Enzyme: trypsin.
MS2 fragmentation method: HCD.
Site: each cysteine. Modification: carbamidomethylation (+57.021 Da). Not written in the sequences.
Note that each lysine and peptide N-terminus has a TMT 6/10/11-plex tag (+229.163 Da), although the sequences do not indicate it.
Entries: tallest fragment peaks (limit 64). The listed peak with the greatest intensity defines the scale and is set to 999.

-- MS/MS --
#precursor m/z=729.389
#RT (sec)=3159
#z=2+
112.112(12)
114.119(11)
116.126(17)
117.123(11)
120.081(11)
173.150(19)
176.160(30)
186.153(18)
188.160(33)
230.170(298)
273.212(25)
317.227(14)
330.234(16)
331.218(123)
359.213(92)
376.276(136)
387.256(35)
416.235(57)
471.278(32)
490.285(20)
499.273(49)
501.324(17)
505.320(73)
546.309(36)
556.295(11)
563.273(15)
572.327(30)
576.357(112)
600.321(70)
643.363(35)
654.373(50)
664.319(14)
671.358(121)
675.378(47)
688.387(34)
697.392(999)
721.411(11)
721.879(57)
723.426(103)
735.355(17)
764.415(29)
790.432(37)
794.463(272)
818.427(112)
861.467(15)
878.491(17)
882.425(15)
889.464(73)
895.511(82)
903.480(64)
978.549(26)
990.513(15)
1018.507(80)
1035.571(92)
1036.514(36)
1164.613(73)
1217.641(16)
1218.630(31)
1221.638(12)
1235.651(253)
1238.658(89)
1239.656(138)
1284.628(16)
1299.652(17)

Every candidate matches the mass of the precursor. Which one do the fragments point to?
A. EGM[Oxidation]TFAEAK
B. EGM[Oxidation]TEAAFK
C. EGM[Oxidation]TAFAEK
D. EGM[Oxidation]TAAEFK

C - EGM[Oxidation]TAFAEK.

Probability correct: 0.99
Fragment ions:
120.081 → immonium F
230.170 → intact tag
331.218 → a1
359.213 → b1
376.276 → y1
416.235 → b2
499.273 → b3-CH4SO
505.320 → y2
563.273 → b3
576.357 → y3
600.321 → b4-CH4SO
664.319 → b4
671.358 → b5-CH4SO
697.392 → precursor-CH4SO++
723.426 → y4
735.355 → b5
794.463 → y5
818.427 → b6-CH4SO
878.491 → y6-NH3
882.425 → b6
889.464 → b7-CH4SO
895.511 → y6
978.549 → y7-CH4SO
1018.507 → b8-CH4SO
1035.571 → y8-CH4SO